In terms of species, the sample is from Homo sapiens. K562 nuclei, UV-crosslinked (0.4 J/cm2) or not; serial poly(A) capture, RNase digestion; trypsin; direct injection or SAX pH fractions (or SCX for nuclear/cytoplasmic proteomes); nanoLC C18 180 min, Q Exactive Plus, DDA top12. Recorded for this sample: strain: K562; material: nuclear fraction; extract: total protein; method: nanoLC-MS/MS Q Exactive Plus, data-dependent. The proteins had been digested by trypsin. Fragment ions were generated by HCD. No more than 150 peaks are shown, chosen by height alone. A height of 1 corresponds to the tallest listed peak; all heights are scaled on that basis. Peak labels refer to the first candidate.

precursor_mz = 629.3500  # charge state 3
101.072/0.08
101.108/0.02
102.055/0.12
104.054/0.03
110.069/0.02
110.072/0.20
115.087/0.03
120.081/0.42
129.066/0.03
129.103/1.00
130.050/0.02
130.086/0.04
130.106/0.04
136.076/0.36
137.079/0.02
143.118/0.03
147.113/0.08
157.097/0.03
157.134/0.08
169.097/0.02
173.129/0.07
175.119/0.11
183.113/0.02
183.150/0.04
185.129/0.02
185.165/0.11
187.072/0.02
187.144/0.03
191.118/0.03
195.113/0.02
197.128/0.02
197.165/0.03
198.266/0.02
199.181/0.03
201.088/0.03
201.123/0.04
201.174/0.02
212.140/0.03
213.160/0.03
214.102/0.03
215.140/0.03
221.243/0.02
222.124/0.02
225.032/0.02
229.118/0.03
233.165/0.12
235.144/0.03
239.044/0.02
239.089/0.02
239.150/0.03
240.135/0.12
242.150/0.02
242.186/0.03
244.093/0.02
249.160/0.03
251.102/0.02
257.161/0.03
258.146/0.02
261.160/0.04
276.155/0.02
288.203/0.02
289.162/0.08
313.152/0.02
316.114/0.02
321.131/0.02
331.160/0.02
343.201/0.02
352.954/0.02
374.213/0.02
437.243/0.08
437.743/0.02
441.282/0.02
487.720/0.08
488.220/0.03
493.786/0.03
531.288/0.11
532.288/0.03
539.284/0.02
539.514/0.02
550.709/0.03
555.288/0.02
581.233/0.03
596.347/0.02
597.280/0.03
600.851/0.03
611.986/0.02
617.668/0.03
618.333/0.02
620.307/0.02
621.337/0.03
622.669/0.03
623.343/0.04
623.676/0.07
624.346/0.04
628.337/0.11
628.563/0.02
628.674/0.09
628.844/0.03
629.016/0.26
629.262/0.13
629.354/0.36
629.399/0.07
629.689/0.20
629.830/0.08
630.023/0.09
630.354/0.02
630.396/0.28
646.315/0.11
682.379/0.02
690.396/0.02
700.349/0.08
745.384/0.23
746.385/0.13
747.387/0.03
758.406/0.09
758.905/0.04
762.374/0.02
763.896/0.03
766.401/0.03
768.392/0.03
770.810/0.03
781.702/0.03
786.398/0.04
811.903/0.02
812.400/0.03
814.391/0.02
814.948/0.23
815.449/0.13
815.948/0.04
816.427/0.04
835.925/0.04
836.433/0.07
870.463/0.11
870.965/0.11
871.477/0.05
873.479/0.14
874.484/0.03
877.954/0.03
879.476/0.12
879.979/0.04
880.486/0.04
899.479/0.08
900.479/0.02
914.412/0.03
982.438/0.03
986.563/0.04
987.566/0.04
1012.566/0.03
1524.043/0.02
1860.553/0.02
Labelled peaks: 175.12 is y1, 289.16 is y2, 531.29 is y4, 646.32 is y5, 745.38 is y6, 873.48 is y7, 437.24 is y7^2, 986.56 is y8, 493.79 is y8^2, 600.85 is y10^2, 758.41 is y13^2, 814.95 is y14^2, 257.16 is b2, 441.28 is b4, 786.40 is b7, 899.48 is b8, 1012.57 is b9, 870.46 is y15-NH3^2, 239.15 is b2-H2O, 240.14 is b2-NH3, 120.08 is b2-H2O^2, 212.14 is b4-H2O^2, 539.28 is b5-NH3, 768.39 is b7-H2O, 101.11 is a1, 623.34 is precursor-NH3^3, 629.02 is precursor^3, 316.11 is internal-ADE, 101.07 is imm Q, 102.06 is imm E, 437.74 is y7^2+i, 532.29 is y4+i, 623.68 is precursor-NH3^3+i, 629.35 is precursor^3+i, 629.69 is precursor^3+2i, 630.02 is precursor^3+3i, 746.39 is y6+i, 747.39 is y6+2i, 758.91 is y13^2+i, 815.45 is y14^2+i, 815.95 is y14^2+2i, 870.97 is y15-NH3^2+i, 874.48 is y7+i, 900.48 is b8+i, 987.57 is y8+i
Peptide call: KQLADETLLKVDLENR with an M+1 precursor
Confidence: 0.90
Alternatives: none
Formula: C81H141N23O28; Theoretical neutral mass: 1884.0316 Da; Share of listed intensity explained: 43%; Bonds covered: 12 of 15; Source protein: Lamin-B1 (LMNB1, P20700); Neutral mass: 1885.028 Da (M+1 peak); Order not shown by the fragments: K1-Q2, D5-E6, L13-E14